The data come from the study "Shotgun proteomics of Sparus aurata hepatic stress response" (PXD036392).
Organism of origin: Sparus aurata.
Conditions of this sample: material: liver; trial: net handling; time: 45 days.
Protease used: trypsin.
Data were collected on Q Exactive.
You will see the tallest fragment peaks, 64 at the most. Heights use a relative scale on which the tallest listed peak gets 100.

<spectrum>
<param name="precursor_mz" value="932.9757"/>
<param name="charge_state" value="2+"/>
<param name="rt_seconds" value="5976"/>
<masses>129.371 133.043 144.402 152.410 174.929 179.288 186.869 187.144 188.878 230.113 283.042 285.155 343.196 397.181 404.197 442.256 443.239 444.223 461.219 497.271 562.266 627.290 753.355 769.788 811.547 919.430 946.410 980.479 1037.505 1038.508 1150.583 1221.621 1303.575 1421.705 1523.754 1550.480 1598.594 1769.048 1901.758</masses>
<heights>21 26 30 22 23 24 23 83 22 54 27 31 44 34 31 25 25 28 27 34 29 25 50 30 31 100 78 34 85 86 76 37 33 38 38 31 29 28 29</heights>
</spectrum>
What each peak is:
m/z 753.36: y5
m/z 980.48: y7
m/z 1037.51: y8
m/z 1150.58: y9
m/z 1221.62: y10
m/z 1421.71: y12
m/z 343.20: b3
m/z 443.24: y3-H2O
m/z 444.22: y3-NH3
m/z 497.27: b5-H2O
m/z 627.29: b6-NH3
m/z 187.14: a2
m/z 285.16: internal-GVQ
m/z 1038.51: y8 iso1
Peptide candidates:
1. TIQTAEALGVQYEQWK 0.90
Modified residues: none; Theoretical neutral mass: 1863.9367 Da; Precursor mass error: +0.1 ppm; Bonds covered: 7 of 15; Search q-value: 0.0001; Observed mass: 1863.937 Da; Order not shown by the fragments: T1-Q3, A5-E6, V10-Q11, Y12-K16